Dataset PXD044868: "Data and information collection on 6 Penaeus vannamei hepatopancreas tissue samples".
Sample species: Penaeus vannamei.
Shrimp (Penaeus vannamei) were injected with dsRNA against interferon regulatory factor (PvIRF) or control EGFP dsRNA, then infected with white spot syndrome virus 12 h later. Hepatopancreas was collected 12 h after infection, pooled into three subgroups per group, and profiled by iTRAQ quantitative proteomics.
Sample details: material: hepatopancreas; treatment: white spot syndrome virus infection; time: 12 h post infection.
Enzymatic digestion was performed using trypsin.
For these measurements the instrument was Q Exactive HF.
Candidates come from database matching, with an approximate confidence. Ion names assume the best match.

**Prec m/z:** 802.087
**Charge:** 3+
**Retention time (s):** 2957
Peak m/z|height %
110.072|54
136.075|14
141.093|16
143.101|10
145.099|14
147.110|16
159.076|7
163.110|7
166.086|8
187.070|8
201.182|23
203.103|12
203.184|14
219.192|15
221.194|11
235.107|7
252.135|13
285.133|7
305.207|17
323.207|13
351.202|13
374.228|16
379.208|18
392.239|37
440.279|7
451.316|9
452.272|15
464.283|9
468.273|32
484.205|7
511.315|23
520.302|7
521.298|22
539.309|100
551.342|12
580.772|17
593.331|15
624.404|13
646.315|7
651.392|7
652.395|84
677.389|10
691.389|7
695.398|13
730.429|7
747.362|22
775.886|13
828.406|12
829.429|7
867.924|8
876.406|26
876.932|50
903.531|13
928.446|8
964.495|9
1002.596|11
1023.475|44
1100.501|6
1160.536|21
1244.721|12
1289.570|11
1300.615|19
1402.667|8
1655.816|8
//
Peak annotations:
  203.10 y2 +PS
  646.32 y6
  747.36 y7 +T
  876.41 y8 +E
  1023.48 y9 +F
  1160.54 y10 +H
  580.77 y10++
  1289.57 y11 +E
  1402.67 y12 +L
  1655.82 y15 +PGV
  828.41 y15++
  876.93 y16++ +P
  468.27 b1 +(+304.21)-Y
  539.31 b2 +A
  652.40 b3 +L
  903.53 b6 +PPG
  1002.60 b7 +V
  1244.72 b9 +LE
  691.39 b10++ +H
  867.92 y16-H2O++
  521.30 b2-H2O
  440.28 a1
  511.32 a2
  624.40 a3
  252.14 internal PPG
  285.13 internal HF
  351.20 internal PPGV
  593.33 internal PPGVLE
  110.07 Imm-H
  136.08 Imm-Y
Possible peptides:
* (+304.21)-YALPPGVLEHFETATRDPS: very high
Mods: an iTRAQ 8-plex tag on the N-terminus
Chemical formula: C102[13C]7H166N27[15N]O33
Intensity explained: 62%
Bonds covered: 13 of 18
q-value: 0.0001
Measured neutral mass: 2403.239 Da